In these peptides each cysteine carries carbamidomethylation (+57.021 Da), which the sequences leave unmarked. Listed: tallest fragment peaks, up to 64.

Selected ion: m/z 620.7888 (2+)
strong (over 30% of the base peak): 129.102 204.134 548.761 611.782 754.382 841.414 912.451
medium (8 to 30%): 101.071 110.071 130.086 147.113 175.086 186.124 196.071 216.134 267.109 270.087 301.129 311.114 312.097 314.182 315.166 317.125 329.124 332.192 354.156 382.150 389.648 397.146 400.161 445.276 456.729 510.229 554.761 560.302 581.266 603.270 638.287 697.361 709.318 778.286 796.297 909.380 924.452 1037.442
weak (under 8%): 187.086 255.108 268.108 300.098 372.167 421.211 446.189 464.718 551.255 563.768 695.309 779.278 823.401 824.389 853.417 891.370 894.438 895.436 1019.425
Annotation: imm. Q at 101.071 | imm. H at 110.071 | y(1)-H2O at 129.102 | y(1)-NH3 at 130.086 | y(1) at 147.113 | y(2)-H2O at 186.124 | y(2) at 204.134 | a(2) at 301.129 | b(2)-H2O at 311.114 | b(2)-NH3 at 312.097 | y(3)-H2O at 314.182 | y(3)-NH3 at 315.166 | b(2) at 329.124 | y(3) at 332.192 | a(3) at 372.167 | b(3)-H2O at 382.150 | b(7)-H2O++ at 389.648 | internal-SGHD at 397.146 | b(3) at 400.161 | y(8)++ at 421.211 | y(4) at 445.276 | b(8)-H2O++ at 446.189 | y(9)++ at 456.729 | y(5) at 560.302 | parent-H2O++ at 611.782 | y(6) at 697.361 | y(7) at 754.382 | b(7)-H2O at 778.286 | b(7)-NH3 at 779.278 | b(7) at 796.297 | y(8)-H2O at 823.401 | y(8)-NH3 at 824.389 | y(8) at 841.414 | b(8)-H2O at 891.370 | y(9)-H2O at 894.438 | y(9)-H2O iso1 at 895.436 | b(8) at 909.380 | y(9) at 912.451 | b(9)-H2O at 1019.425 | b(9) at 1037.442
Interpretation: [Formyl]-NWASGHDLQGK
Reliability: 45%

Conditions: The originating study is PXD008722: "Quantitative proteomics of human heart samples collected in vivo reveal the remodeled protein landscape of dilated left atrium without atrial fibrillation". The sample comes from Homo sapiens. Peptides were produced with trypsin as the protease. Instrument: Q Exactive, HCD.